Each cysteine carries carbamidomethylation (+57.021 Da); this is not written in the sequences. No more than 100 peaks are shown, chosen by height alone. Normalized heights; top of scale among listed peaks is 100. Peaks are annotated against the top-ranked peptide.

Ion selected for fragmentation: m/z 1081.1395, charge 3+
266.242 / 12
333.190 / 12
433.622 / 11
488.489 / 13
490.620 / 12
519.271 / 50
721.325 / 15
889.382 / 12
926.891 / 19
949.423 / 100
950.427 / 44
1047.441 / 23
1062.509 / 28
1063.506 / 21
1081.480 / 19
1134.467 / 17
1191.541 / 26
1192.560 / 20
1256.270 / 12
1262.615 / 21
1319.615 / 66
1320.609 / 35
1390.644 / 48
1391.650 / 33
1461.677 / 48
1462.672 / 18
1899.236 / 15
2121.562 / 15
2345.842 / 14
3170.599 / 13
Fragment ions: [(333.190, "y3"), (519.271, "y4"), (721.325, "y6"), (889.382, "b10"), (926.891, "y17-NH3++"), (949.423, "y8"), (950.427, "y8 isotope"), (1047.441, "b12"), (1062.509, "y9"), (1063.506, "y9 isotope"), (1134.467, "b13"), (1191.541, "y10"), (1319.615, "y12"), (1320.609, "y12 isotope"), (1390.644, "y13"), (1391.650, "y13 isotope"), (1461.677, "y14"), (1462.672, "y14 isotope")]
Match: DRGGSSGNASSASHTM[+15.9949]NFAAGAELPMSDWASR
Confidence in the match: 0.90
Modifications: oxidation on M16 | Chemical formula: C131H201N43O50S2 | Error: +0.5 ppm | Matched intensity: 78% | Cleavages seen: 12 of 31 | Protein match: Uncharacterized protein (LtaPh_2719700, A0A640KKQ5) | Order not shown by the fragments: D1-S10, S11-A12, H14-F18, G21-A22, P25-M26, S27-D28, A30-R32

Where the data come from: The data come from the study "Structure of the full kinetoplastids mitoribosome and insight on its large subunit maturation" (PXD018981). Organisms in this study: Leishmania tarentolae and Trypanosoma cruzi cruzi. Enzymatic digestion was performed using trypsin. Instrument for these spectra: Q Exactive.